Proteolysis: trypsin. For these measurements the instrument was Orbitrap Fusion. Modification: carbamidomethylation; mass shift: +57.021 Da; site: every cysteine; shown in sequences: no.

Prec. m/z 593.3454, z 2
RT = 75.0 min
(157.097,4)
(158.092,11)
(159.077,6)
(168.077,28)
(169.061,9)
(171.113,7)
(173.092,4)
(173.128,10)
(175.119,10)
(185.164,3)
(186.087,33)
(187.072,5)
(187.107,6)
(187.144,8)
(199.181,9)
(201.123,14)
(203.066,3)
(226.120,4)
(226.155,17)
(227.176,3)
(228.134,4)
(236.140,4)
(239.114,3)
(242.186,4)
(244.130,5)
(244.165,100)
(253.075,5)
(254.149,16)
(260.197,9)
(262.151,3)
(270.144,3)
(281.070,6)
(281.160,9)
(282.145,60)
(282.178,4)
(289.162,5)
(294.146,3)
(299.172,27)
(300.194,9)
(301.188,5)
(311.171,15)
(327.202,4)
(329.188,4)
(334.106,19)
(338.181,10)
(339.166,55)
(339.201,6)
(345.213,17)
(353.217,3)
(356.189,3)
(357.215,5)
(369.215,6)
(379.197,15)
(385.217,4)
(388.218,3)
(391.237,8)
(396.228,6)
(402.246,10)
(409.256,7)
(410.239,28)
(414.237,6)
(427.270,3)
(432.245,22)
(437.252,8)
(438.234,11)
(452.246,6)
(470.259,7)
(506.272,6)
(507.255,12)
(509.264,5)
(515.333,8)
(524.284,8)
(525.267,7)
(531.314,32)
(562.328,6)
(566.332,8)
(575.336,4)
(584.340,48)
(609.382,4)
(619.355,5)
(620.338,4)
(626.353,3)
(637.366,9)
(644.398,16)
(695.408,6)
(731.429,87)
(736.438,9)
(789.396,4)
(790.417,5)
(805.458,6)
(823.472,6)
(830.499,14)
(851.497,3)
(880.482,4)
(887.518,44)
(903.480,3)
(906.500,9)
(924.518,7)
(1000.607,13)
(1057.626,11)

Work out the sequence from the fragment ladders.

The precursor, m/z 593.3454 with charge state 2+, has neutral mass 1184.676 Da.

y ladder (C-terminus first), start = water + proton (19.018):
y2 244.165: +225.147 = possibly K + P
y3 345.213: +101.048 = T
y4 432.245: +87.032 = S
y5 531.314: +99.069 = V
y6 644.398: +113.084 = L/I
y7 731.429: +87.031 = S
y8 830.499: +99.070 = V
y9 887.518: +57.019 = G
y10 1000.607: +113.089 = L/I
y11 1057.626: +57.019 = G
Remaining mass between the last y ion and MH+: 128.06 = Q

b fragments, read from the N-terminus, starting with one proton (1.007):
b2 186.087: +185.080 = possibly A + N, or G + Q
b3 299.172: +113.085 = L/I
b4 356.189: +57.017 = G

The steps fix QGLGVSLVST[225.147], where a mass stands for residues that they leave open. L stands for leucine or isoleucine, which have the same mass.

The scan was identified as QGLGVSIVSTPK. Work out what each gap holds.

225.147: PK, 225.148 by calculation
The whole peptide comes to 1184.676 Da, against 1184.676 measured.

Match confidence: very high, 99%
Peak identities:
- y2 +PK, 244.165
- y3 +T, 345.213
- y4 +S, 432.245
- y5 +V, 531.314
- y6 +I, 644.398
- y7 +S, 731.429
- y8 +V, 830.499
- y9 +G, 887.518
- y10 +L, 1000.607
- y11 +G, 1057.626
- b2 +QG, 186.087
- b3 +L, 299.172
- b4 +G, 356.189
- y2-H2O, 226.155
- y3-H2O, 327.202
- y4-H2O, 414.237
- y7-H2O(2+), 357.215
- b2-H2O, 168.077
- b2-NH3, 169.061
- b3-H2O, 281.160
- b3-NH3, 282.145
- b4-H2O, 338.181
- b4-NH3, 339.166
- b5-H2O, 437.252
- b5-NH3, 438.234
- b6-H2O, 524.284
- b6-NH3, 525.267
- b7-H2O, 637.366
- b8-H2O, 736.438
- b9-H2O, 823.472
- b10-H2O, 924.518
- a2, 158.092
- p-H2O(2+), 584.340
- int(GV), 157.097
- int(GL), 171.113
- int(SI-CO), 173.128
- int(VS), 187.107
- int(SI), 201.123
- int(GVS-H2O), 226.120
- int(GLG), 228.134
- int(GVS), 244.130